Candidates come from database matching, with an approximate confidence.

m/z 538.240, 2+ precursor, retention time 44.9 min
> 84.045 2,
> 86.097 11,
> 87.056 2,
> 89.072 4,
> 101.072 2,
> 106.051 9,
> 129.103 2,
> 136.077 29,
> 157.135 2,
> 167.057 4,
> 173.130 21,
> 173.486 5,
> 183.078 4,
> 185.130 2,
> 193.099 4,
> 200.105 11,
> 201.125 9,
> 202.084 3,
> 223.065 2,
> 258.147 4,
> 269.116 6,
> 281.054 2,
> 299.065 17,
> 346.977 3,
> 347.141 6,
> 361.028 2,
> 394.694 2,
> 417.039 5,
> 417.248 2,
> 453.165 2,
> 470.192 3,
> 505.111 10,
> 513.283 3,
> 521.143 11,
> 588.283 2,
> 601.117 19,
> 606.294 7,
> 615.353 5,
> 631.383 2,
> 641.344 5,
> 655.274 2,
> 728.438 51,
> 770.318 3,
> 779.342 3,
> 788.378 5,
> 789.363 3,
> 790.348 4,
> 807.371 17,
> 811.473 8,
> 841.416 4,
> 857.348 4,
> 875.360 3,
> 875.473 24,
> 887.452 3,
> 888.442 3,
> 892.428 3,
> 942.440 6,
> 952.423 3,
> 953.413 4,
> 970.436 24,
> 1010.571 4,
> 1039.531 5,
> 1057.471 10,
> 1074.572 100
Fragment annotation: 136.077 = imm Y, 970.436 = b9, 173.130 = a2, 807.371 = b8, 86.097 = imm L/I, 201.125 = b2, 106.051 = y1, 606.294 = b6, 269.116 = y2, 942.440 = a9, 857.348 = y8-18, 258.147 = b3, 790.348 = b8-17, 953.413 = b9-17, 875.360 = y8, 789.363 = b8-18, 470.192 = y4, 952.423 = b9-18, 84.045 = imm Q-17, 453.165 = y4-17, 87.056 = imm N, 588.283 = b6-18, 101.072 = imm Q, 655.274 = y6
Best hit: SLGYGQSNYS 0.99
PTMs: none
Calculated mass: 1074.4618 Da
Explained intensity: 33%
Bond coverage: 6 of 9
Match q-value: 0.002
Protein: RNA-binding protein EWS (EWSR1, Q01844)
Position in protein: 162-171
Species: Homo sapiens
Observed mass: 1074.465 Da
Probable second peptide in the scan: AQM(ox)PTIERL, 2+, precursor 537.79. Ions: 200.105 = b2, 347.141 = b3, 417.248 = y3, 631.383 = y5, 728.438 = y6, 875.473 = y7

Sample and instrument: The sample was sourced from Homo sapiens. Protease digestion: not performed. MS used: Orbitrap Fusion.